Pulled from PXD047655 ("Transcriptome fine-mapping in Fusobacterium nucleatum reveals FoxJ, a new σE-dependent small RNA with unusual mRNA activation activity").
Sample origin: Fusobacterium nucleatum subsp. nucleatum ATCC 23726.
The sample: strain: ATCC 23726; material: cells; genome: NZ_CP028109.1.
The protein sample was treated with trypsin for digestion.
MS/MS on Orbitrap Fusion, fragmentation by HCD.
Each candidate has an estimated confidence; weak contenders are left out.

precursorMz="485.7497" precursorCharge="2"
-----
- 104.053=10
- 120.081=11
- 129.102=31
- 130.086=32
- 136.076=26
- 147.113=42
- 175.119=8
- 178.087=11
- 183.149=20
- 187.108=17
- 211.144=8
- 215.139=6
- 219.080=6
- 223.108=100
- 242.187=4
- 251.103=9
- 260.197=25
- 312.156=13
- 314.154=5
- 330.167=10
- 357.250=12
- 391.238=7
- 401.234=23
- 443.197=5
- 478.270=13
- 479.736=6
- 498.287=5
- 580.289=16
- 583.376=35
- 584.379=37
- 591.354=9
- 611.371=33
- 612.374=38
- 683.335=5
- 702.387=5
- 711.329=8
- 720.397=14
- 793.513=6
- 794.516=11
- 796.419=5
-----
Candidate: SYEISMLK (very strong, 99%)
Modified residues: none | Chemical formula: C43H71N9O14S | Explained intensity: 52% | Cleavages seen: 6 of 7 | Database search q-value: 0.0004 | From protein: Periplasmic binding protein (HMPREF0397_0124, D5RA89)
Annotated peaks: 223.11 a2; 147.11 y1; 130.09 y1-NH3; 129.10 y1-H2O; 136.08 immonium Y; 260.20 y2; 720.40 y6; 312.16 int. EIS-H2O; 478.27 y4; 330.17 int. EIS; 104.05 immonium M; 251.10 b2; 591.35 y5; 391.24 y3; 219.08 int. SM; 702.39 y6-H2O; 242.19 y2-H2O
Apparently also in the isolation window: RMLPIPLK, 2+, precursor 484.31. Ions: 357.25 y3; 401.23 b3; 498.29 b4; 611.37 b5